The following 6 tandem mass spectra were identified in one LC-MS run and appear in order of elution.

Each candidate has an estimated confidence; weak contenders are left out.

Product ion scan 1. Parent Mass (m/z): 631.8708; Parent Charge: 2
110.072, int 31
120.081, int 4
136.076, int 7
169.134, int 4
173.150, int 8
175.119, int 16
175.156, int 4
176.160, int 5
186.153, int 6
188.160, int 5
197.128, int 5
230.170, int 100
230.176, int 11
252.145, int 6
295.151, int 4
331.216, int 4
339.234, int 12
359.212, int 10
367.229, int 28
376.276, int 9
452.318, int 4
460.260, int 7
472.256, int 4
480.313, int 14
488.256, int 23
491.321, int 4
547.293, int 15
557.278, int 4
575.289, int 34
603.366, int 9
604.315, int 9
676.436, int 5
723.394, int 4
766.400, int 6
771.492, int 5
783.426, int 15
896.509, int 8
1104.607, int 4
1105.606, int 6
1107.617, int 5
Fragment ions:
imm. H 110.07
imm. F 120.08
y1 175.12
cleaved tag 230.17
y2-NH3 295.15
a1 339.23
b1 367.23
a2 452.32
int(PVFQ) 472.26
b2 480.31
b4 676.44
y6-NH3 766.40
y6 783.43
y7 896.51
ID: (tmt)-HLPVFQHR (99%)
From protein: Deaminated glutathione amidase (NIT1, Q86X76)

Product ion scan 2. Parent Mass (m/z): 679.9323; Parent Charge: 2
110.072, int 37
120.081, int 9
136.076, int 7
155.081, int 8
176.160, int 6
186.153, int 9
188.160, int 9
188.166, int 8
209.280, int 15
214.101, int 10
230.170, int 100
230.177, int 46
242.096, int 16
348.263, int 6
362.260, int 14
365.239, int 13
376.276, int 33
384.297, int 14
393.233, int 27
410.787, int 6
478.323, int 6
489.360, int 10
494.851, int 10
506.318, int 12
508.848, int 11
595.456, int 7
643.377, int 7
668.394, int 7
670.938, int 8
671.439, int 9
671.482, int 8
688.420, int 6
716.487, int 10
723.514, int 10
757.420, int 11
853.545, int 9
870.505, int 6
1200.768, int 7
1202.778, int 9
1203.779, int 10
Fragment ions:
imm. H 110.07
imm. Y 136.08
cleaved tag 230.17
a1 365.24
y1 376.28
b1 393.23
a2 478.32
y2 489.36
b2 506.32
b3 643.38
y4 716.49
b4 757.42
y5 853.55
b5 870.51
ID: (tmt)-YIHNLLK(tmt) (99%)
From protein: Nuclear speckle splicing regulatory protein 1 (NSRP1, Q9H0G5)

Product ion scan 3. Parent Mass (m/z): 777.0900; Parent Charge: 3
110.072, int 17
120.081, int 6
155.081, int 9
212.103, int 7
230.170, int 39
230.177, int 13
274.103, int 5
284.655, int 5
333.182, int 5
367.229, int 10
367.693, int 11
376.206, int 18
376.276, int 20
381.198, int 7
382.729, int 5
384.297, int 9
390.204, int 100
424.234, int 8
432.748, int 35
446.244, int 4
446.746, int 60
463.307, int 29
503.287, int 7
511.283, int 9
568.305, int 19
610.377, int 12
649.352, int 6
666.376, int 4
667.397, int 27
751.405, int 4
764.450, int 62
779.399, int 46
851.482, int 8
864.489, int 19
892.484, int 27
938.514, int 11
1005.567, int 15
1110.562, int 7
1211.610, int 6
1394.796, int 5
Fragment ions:
imm. H 110.07
imm. F 120.08
int(GP) 155.08
int(PN) 212.10
cleaved tag 230.17
int(TGD) 274.10
b4 2+ 284.66
b5 2+ 333.18
b1 367.23
y1 376.28
b6-H2O 2+ 381.20
y5 2+ 382.73
b6 2+ 390.20
b7 2+ 446.75
y2 463.31
b8 2+ 503.29
b3 511.28
b4 568.31
y3 610.38
y4 667.40
a6 751.41
y5 764.45
b6 779.40
y6 851.48
a7 864.49
b7 892.48
y7 938.51
b8 1005.57
y9 1110.56
y10 1211.61
ID: (tmt)-HGSGPNIILTGDSSPGFSK(tmt) (99%)
From protein: CREB-regulated transcription coactivator 2 (CRTC2, Q53ET0)

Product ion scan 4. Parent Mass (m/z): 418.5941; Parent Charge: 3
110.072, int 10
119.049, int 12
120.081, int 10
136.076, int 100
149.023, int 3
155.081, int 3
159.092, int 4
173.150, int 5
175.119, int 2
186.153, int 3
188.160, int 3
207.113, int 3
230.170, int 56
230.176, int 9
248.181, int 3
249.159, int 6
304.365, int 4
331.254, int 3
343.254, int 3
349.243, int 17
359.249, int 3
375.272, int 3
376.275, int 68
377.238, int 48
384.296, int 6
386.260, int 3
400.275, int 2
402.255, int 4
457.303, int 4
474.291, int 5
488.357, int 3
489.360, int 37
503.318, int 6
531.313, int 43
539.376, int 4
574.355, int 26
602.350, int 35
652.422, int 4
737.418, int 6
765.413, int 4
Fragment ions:
imm. F 120.08
imm. Y 136.08
int(PG) 155.08
cleaved tag 230.17
a1 349.24
y1-NH3 359.25
y1 376.28
b1 377.24
b2 474.29
y2 489.36
a3 503.32
b3 531.31
a4 574.36
b4 602.35
y3 652.42
a5 737.42
b5 765.41
ID: (tmt)-FPGAYLK(tmt) (99%)
From protein: Isoleucine--tRNA ligase, cytoplasmic (IARS1, P41252)

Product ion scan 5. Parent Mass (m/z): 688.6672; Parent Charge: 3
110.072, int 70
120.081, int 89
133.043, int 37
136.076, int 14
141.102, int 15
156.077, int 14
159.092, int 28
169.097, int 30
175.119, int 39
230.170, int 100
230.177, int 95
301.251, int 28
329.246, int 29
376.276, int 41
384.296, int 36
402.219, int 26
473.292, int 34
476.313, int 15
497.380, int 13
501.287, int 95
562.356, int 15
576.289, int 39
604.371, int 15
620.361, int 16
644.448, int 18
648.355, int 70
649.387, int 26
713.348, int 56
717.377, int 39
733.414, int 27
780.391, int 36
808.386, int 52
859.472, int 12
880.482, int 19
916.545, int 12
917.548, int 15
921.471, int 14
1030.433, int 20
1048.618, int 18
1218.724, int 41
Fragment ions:
imm. H 110.07
imm. F 120.08
imm. C(cam) 133.04
imm. W 159.09
y1 175.12
cleaved tag 230.17
b2 402.22
a3 473.29
b3 501.29
y5 576.29
a4 620.36
b4 648.36
y6 713.35
a5 780.39
b5 808.39
b6 921.47
y9 1030.43
ID: (tmt)-DGVFC(cam)LLSDDHGASWR (99%)
From protein: Sialidase-1 (NEU1, Q99519)

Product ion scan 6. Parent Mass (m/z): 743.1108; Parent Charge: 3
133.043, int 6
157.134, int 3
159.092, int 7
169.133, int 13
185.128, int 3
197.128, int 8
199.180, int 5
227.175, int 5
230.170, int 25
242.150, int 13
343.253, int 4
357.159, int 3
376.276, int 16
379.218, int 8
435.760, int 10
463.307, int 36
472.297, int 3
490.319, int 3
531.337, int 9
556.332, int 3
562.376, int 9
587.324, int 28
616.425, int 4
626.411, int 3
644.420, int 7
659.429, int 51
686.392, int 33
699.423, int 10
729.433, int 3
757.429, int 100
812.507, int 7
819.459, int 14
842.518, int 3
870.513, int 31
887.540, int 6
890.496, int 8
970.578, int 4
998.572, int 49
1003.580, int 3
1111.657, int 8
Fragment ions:
imm. C(cam) 133.04
int(AL-CO) 157.13
int(PV-CO) 169.13
int(AL) 185.13
int(PV) 197.13
int(IL-CO) 199.18
int(IL) 227.18
cleaved tag 230.17
int(LQ) 242.15
b1 343.25
int(C(cam)PV) 357.16
y1 376.28
y2 463.31
b2 472.30
y3 562.38
b3 587.32
y4 659.43
b4 686.39
a5 729.43
b5 757.43
y5 819.46
a6 842.52
b6 870.51
y6 890.50
a7 970.58
b7 998.57
y7 1003.58
b8 1111.66
ID: (tmt)-LEDVALQILLAC(cam)PVSK(tmt) (99%)
From protein: Leucine-rich PPR motif-containing protein, mitochondrial (LRPPRC, P42704)

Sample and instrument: Taxonomy: Homo sapiens. Sample conditions: run type: fraction series; material: cells; fraction: 7. Digestion enzyme: trypsin. Measured on Q Exactive HF (HCD).